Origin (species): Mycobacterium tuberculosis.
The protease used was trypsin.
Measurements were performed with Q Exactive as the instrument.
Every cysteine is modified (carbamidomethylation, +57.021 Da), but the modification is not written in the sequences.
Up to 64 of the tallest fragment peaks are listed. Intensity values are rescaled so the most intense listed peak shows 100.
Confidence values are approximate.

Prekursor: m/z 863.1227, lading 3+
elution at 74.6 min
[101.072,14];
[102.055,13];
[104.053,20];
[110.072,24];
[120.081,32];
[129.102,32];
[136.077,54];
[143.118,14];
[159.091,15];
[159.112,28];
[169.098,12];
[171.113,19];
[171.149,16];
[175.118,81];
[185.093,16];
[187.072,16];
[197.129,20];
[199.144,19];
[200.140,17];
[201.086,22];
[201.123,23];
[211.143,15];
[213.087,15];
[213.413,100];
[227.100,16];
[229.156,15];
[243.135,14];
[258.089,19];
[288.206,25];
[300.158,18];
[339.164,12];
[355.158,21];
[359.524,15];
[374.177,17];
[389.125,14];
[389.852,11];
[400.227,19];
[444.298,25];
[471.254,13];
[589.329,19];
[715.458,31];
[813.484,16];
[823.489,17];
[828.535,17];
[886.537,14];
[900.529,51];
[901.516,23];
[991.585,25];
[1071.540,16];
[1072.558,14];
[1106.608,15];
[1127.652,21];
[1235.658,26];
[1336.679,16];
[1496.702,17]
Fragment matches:
175.118 → y1 +R
288.206 → y2 +L
444.298 → y4 +GV
813.484 → y7 +QQL
900.529 → y8 +S
1127.652 → y10 +NL
169.098 → b2-H2O
355.158 → b4-H2O
159.112 → a2
300.158 → internal GEL
101.072 → immonium Q
102.055 → immonium E
Sequences that fit:
#1 SVGELLSSDVGLESSNLSQQLGVLR - 90%
Chemical formula: C109H187N31O41; Monoisotopic mass: 2586.3501 Da; Explained intensity: 26%; Organism: Mycobacterium tuberculosis; Neutral mass: 2586.346 Da; Order not shown by the fragments: S1-S15, N16-L17, Q19-L21, G22-V23